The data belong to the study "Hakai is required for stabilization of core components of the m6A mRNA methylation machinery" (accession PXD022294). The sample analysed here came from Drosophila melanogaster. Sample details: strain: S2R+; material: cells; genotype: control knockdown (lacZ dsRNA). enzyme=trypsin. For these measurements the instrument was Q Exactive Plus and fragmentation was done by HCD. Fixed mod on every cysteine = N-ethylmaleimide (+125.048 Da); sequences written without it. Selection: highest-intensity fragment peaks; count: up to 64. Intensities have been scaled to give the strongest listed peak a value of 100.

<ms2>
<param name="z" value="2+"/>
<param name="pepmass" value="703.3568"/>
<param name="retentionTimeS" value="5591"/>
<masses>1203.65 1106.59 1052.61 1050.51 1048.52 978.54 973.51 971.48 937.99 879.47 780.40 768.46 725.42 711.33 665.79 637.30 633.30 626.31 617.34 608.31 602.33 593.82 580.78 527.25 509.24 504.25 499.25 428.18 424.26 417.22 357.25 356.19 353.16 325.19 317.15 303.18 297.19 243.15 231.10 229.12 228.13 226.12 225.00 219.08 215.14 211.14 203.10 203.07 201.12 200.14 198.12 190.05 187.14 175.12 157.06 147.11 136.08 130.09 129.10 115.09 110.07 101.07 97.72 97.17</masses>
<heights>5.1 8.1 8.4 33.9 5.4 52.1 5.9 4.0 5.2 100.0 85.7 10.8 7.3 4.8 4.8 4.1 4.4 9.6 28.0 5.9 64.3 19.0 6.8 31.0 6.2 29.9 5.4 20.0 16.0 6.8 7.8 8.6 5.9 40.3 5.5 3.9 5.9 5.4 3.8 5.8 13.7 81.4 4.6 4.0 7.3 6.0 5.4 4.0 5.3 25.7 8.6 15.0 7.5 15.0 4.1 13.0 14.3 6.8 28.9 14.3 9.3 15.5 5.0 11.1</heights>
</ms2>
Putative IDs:
1. SDPQVVYLSNQR	99%
Explained intensity: 71%; Source protein: Tubulin-specific chaperone D (Tbcd, Q9VQ78); Residues: 633-644; Order not fixed by the main ion series: S1-D2
Fragment annotation: 879.47 [y7], 780.40 [y6], 226.12 [int. PQ], 602.33 [y10^2], 978.54 [y8], 325.19 [int. PQV], 527.25 [b5], 504.25 [y4], 617.34 [y5], 200.14 [int. QV-CO], 428.18 [b4], 593.82 [y10-NH3^2], 424.26 [int. PQVV], 101.07 [Q immonium], 175.12 [y1], 136.08 [Y immonium], 228.13 [int. QV], 626.31 [b6], 198.12 [int. PQ-CO], 1106.59 [y9], 417.22 [y3], 509.24 [b5-H2O], 608.31 [b6-H2O], 499.25 [a5], 201.12 [int. LS], 1203.65 [y10], 971.48 [b9-H2O], 203.07 [b2], 303.18 [y2]